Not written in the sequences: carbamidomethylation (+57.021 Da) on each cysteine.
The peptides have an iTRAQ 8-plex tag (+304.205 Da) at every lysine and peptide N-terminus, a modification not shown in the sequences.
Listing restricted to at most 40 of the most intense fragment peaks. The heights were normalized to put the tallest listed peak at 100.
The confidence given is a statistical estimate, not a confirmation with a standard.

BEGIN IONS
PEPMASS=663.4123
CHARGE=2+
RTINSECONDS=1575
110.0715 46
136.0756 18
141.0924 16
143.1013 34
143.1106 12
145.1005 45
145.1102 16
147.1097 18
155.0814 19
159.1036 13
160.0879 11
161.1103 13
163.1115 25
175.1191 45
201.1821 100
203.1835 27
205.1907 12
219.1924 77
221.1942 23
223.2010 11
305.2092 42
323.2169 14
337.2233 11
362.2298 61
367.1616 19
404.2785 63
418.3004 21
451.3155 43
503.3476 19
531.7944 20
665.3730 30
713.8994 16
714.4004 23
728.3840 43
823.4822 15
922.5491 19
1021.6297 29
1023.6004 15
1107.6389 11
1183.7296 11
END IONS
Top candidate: VVGESVK
Confidence: 90%
Modifications: only the fixed ones
Formula: C45[13C]14H104N14[15N]2O17
Calculated mass: 1324.8176 Da
Cleavages seen: 3 of 6
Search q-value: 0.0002
From protein: Spermatogonial stem-cell renewal factor (C7M84_019389, A0A3R7P724)
Position in protein: 788-794
Species: Penaeus vannamei
Identified fragments: 305.2092 (tag ion); 404.2785 (b1); 451.3155 (y1); 503.3476 (b2); 823.4822 (y5); 922.5491 (y6)

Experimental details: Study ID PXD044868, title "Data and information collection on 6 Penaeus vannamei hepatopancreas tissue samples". Sample: Penaeus vannamei. Sample details: material: hepatopancreas; treatment: white spot syndrome virus infection; time: 12 h post infection. The sample was digested using trypsin. Measured on Q Exactive HF.